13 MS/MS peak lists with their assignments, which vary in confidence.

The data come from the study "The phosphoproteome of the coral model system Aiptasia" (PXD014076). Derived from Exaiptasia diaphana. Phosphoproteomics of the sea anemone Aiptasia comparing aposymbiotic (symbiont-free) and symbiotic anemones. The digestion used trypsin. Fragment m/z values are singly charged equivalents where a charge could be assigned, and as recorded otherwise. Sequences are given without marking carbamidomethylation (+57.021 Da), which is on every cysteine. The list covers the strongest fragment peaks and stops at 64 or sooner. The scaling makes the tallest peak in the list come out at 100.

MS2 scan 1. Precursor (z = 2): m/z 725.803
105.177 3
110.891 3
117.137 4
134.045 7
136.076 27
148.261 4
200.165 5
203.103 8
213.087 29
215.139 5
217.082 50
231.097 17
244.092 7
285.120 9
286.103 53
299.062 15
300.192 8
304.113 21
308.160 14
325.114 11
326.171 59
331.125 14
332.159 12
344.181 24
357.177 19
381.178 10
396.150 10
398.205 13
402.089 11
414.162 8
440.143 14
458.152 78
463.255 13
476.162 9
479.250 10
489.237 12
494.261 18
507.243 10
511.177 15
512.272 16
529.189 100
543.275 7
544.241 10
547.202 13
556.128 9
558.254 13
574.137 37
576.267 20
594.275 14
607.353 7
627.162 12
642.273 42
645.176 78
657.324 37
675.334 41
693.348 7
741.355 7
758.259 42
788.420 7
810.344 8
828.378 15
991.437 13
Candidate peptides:
1. ETIYSVIAGDS(ph)TD, 0.50
2. ETIYSVIAGDST(ph)D, 0.45
These differ only in where the modification sits.
From protein: DEK-C domain-containing protein (A0A913Y948)
Position in protein: 413-425
Fragment matches for the leading candidate: 134.05 y1, 136.08 immonium Y, 203.10 a2, 213.09 b2-H2O, 215.14 internal TI, 217.08 y2-H2O, 231.10 b2, 244.09 internal AGD, 300.19 internal SVI, 304.11 y3-H3PO4, 326.17 b3-H2O, 344.18 b3, 357.18 internal IAGD, 402.09 y3, 463.26 internal IYSV, 476.16 y5-H3PO4, 479.25 a4, 489.24 b4-H2O, 507.24 b4, 547.20 y6-H3PO4, 556.13 y5-H2O, 574.14 y5, 576.27 b5-H2O, 594.28 b5, 627.16 y6-H2O, 645.18 y6, 675.33 b6-H2O, 693.35 b6, 758.26 y7, 788.42 b7-H2O

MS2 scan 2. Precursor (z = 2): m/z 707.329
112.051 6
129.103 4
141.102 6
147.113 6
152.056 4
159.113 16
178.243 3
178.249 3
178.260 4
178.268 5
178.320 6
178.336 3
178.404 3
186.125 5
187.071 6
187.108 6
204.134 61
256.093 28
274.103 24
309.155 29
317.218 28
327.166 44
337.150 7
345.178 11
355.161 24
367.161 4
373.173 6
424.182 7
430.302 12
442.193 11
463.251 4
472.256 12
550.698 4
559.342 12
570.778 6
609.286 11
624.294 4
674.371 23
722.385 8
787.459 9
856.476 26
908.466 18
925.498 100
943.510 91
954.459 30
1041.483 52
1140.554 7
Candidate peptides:
1. EGSVSS(ph)LDELLGK, 0.99
Formula: C56H97N14O26P
Cleavages seen: 11 of 12
From protein: Uncharacterized protein (A0A913Y7Q5)
Position in protein: 78-90
Order not fixed by the main ion series: E1-G2
Fragment matches: 129.10 y1-H2O, 147.11 y1, 186.13 y2-H2O, 187.07 b2, 187.11 y2-NH3, 204.13 y2, 256.09 b3-H2O, 274.10 b3, 317.22 y3, 345.18 a4, 355.16 b4-H2O, 373.17 b4, 430.30 y4, 442.19 b5-H2O, 472.26 y9-H3PO4++, 559.34 y5, 570.78 y10++, 674.37 y6, 787.46 y7, 856.48 y8-H3PO4, 943.51 y9-H3PO4, 954.46 y8, 1041.48 y9, 1140.55 y10

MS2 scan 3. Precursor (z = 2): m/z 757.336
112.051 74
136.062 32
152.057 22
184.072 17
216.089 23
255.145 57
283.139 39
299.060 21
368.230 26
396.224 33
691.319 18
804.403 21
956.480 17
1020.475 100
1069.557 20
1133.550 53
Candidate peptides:
1. GS(ph)GVISELFYSM(ox)K, 0.90
Formula: C64H101N14O24PS
Cleavages seen: 4 of 12
From protein: Metal transporter CNNM4-like (A0A913XWV5)
Position in protein: 675-687
Order not fixed by the main ion series: G1-V4, S6-E7, F9-K13
Fragment matches: 184.07 b3-H3PO4, 283.14 b4-H3PO4, 396.22 b5-H3PO4, 691.32 y5, 804.40 y6, 1020.48 y8, 1069.56 y9-CH4SO, 1133.55 y9

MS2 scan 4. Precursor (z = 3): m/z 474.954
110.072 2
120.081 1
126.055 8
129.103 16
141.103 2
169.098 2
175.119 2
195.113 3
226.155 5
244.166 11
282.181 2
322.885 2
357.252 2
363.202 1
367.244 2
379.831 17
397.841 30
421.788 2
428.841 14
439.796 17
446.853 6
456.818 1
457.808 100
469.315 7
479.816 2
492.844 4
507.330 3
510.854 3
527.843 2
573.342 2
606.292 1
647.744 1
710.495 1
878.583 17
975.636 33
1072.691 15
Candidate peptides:
1. (pyro)-QAAPPPPALKPKPK, 0.90
Formula: C68H111N17O16
Cleavages seen: 6 of 13
Order not fixed by the main ion series: Q1-P4, P7-A8, L9-K10, P11-K12, P13-K14
Fragment matches: 129.10 y1-H2O, 226.16 y2-H2O, 244.17 y2, 282.18 internal PAL, 363.20 internal APPP, 439.80 y8++, 469.32 y4, 507.33 internal PPALK, 573.34 internal PPPPAL, 710.50 y6, 878.58 y8, 975.64 y9, 1072.69 y10

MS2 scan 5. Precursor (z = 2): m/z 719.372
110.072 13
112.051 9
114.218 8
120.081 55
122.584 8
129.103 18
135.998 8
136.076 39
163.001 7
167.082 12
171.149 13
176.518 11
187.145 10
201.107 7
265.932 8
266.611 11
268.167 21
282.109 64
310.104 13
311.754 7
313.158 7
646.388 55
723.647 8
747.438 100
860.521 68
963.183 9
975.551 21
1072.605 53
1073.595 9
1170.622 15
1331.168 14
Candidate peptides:
1. VVS(ph)PDITGLSLTR, 0.90
Formula: C59H105N16O23P
Cleavages seen: 5 of 12
From protein: Mothers against decapentaplegic homolog (A0A913X9L3)
Position in protein: 131-143
Order not fixed by the main ion series: V1-S3, G8-R13
Fragment matches: 171.15 a2, 268.17 b3-H3PO4, 646.39 y6, 747.44 y7, 860.52 y8, 975.55 y9, 1072.61 y10

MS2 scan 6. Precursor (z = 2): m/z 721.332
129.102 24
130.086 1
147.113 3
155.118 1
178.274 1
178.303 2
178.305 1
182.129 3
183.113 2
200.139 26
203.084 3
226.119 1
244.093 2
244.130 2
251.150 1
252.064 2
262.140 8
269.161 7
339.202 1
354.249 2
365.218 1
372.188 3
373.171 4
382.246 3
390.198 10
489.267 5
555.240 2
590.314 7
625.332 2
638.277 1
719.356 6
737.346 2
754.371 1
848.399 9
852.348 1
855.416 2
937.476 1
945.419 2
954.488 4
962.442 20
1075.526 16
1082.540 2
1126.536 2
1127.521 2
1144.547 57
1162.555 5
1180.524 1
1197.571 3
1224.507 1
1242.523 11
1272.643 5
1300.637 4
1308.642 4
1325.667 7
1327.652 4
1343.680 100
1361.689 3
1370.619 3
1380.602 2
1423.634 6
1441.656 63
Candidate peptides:
1. AKS(ph)INEETVQDK, 0.99
Formula: C56H97N16O26P
Cleavages seen: 11 of 11
Order not fixed by the main ion series: none
Fragment matches: 129.10 y1-H2O, 130.09 y1-NH3, 147.11 y1, 182.13 b2-H2O, 183.11 b2-NH3, 200.14 b2, 244.09 internal NE, 244.13 y2-H2O, 262.14 y2, 269.16 b3-H3PO4, 372.19 y3-H2O, 373.17 y3-NH3, 382.25 b4-H3PO4, 390.20 y3, 489.27 y4, 590.31 y5, 625.33 b6-H3PO4, 719.36 y6, 754.37 b7-H3PO4, 848.40 y7, 852.35 b7, 855.42 b8-H3PO4, 945.42 y8-NH3, 954.49 b9-H3PO4, 962.44 y8, 1075.53 y9, 1082.54 b10-H3PO4, 1144.55 y10-H3PO4, 1180.52 b10, 1197.57 b11-H3PO4, 1224.51 y10-H2O, 1242.52 y10, 1272.64 y11-H3PO4, 1370.62 y11, 1441.66 p

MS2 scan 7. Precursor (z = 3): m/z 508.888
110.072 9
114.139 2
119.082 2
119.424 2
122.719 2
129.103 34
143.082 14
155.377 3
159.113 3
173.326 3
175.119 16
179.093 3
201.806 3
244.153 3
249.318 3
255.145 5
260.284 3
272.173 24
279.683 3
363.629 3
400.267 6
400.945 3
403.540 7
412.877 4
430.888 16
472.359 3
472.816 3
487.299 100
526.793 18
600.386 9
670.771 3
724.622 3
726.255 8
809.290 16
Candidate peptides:
1. S(ph)MSHGEDTLSKPR, 0.50
2. SMS(ph)HGEDTLSKPR, 0.50
These differ only in where the modification sits.
From protein: SH3 and multiple ankyrin repeat domains protein 2-like (A0A913XE25)
Position in protein: 857-869
Fragment matches for the leading candidate: 110.07 immonium H, 175.12 y1, 244.15 y4++, 255.15 y2-NH3, 272.17 y2, 363.63 b7-H3PO4++, 400.27 y3, 487.30 y4, 600.39 y5, 726.26 b7-H3PO4

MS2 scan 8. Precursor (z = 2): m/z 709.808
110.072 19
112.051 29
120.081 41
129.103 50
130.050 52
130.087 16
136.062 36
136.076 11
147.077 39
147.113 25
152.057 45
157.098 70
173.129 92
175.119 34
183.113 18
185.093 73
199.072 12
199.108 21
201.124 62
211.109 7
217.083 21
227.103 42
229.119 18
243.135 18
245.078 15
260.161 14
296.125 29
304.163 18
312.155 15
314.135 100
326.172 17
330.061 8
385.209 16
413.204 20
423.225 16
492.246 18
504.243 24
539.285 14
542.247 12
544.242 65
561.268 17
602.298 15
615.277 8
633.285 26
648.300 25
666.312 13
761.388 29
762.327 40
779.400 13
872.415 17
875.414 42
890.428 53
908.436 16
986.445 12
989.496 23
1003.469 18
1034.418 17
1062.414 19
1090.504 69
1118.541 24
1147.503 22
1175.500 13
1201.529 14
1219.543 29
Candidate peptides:
1. SPEVELSSS(ph)FEK, 0.55
2. SPEVELS(ph)SSFEK, 0.35
3. SPEVELSS(ph)SFEK, 0.10
These differ only in where the modification sits.
From protein: RH2 domain-containing protein (A0A913WR17)
Position in protein: 55-66
Fragment matches for the leading candidate: 120.08 immonium F, 129.10 y1-H2O, 130.09 y1-NH3, 147.11 y1, 157.10 a2, 185.09 b2, 296.13 b3-H2O, 314.14 b3, 326.17 internal PEV, 385.21 a4, 413.20 b4, 423.23 y3, 492.25 y4-H3PO4, 542.25 b5, 544.24 y9-H2O++, 666.31 y6-H3PO4, 779.40 y7-H3PO4, 908.44 y8-H3PO4

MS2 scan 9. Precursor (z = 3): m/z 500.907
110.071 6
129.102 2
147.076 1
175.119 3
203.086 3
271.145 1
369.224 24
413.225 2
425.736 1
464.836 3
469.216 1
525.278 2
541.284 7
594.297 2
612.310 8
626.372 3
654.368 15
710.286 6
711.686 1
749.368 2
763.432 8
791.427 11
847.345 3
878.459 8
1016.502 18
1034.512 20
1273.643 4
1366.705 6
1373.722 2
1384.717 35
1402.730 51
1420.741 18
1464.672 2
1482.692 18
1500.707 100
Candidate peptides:
1. RQQQLHSSS(ph)PPR, 0.85
2. RQQQLHSS(ph)SPPR, 0.15
These differ only in where the modification sits.
Formula: C58H98N23O22P
Cleavages seen: 7 of 11
From protein: Cap-specific mRNA (nucleoside-2'-O-)-methyltransferase 1 (A0A913XK42)
Position in protein: 9-20
Order not fixed by the main ion series: R1-Q3, S8-S9
Fragment matches for the leading candidate: 110.07 immonium H, 175.12 y1, 271.15 b4++, 369.22 y3, 413.23 b3, 525.28 y5-H3PO4, 541.28 b4, 612.31 y6-H3PO4, 626.37 a5, 654.37 b5, 710.29 y6, 749.37 y7-H3PO4, 763.43 a6, 791.43 b6, 847.35 y7, 878.46 b7, 1034.51 b9-H3PO4, 1500.71 p

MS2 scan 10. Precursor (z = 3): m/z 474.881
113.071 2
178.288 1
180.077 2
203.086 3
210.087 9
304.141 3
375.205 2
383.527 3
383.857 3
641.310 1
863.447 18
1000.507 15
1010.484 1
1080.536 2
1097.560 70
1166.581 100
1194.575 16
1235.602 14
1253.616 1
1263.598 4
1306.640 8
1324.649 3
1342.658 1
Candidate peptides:
1. ASS(ph)PHNFSSRPR, 0.80
2. AS(ph)SPHNFSSRPR, 0.20
These differ only in where the modification sits.
From protein: Mesoderm induction early response protein 1 (A0A913YTS7)
Position in protein: 353-364
Fragment matches for the leading candidate: 375.21 y6++, 863.45 y7, 1000.51 y8, 1080.54 y9-NH3, 1097.56 y9, 1166.58 y10-H3PO4, 1253.62 y11-H3PO4

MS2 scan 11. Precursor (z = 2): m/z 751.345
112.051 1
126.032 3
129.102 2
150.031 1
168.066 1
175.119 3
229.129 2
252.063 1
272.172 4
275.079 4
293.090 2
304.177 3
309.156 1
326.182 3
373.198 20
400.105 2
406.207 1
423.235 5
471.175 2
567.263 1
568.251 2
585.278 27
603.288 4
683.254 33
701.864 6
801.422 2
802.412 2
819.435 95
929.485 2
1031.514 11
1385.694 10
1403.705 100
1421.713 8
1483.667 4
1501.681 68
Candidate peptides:
1. RFS(ph)PDPPYSSIR, 0.90
Formula: C64H97N18O22P
Cleavages seen: 4 of 11
Order not fixed by the main ion series: R1-F2, P4-D5, P6-I11
Fragment matches: 175.12 y1, 304.18 b2, 373.20 b3-H3PO4, 471.18 b3, 585.28 b5-H3PO4, 683.25 b5, 801.42 y7-H2O, 802.41 y7-NH3, 819.44 y7, 1031.51 y9, 1501.68 p

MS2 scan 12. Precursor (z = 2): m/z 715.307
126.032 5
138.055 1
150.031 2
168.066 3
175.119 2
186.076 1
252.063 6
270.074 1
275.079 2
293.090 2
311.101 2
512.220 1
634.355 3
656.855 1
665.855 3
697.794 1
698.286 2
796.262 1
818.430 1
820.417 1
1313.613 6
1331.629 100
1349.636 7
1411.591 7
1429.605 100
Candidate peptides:
1. GRDNS(ph)ADSVSSVR, 0.90
Formula: C51H89N20O26P
Cleavages seen: 3 of 12
From protein: Uncharacterized protein (A0A913YRA6)
Position in protein: 22-34
Order not fixed by the main ion series: G1-S5, A6-D7, S8-V12
Fragment matches: 175.12 y1, 512.22 b5-H3PO4, 634.36 y6, 698.29 b7-H3PO4, 796.26 b7, 820.42 y8, 1429.61 p

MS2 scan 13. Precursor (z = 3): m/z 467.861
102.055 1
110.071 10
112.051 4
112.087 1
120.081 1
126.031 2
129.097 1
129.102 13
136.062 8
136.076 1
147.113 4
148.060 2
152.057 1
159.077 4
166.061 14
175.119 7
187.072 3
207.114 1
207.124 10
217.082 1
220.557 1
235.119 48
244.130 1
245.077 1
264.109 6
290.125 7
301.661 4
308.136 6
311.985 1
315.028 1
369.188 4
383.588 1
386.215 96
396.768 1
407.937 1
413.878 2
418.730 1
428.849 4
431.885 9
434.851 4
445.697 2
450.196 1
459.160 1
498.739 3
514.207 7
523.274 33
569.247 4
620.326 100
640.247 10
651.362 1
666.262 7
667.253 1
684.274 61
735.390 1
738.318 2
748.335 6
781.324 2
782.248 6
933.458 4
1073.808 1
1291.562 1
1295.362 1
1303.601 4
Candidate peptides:
1. S(ph)THFNDPHPNR, 0.65
2. ST(ph)HFNDPHPNR, 0.35
These differ only in where the modification sits.
From protein: Protein unc-80 homolog (A0A913XTK3)
Position in protein: 1372-1382
Fragment matches for the leading candidate: 110.07 immonium H, 112.09 immonium R-NH3, 120.08 immonium F, 175.12 y1, 207.12 internal PH-CO, 235.12 internal PH, 308.14 b3-H3PO4, 369.19 y3-NH3, 386.22 y3, 498.74 y8++, 514.21 internal HFND, 523.27 y4, 569.25 b5-H3PO4, 620.33 y5, 684.27 b6-H3PO4, 781.32 b7-H3PO4, 782.25 b6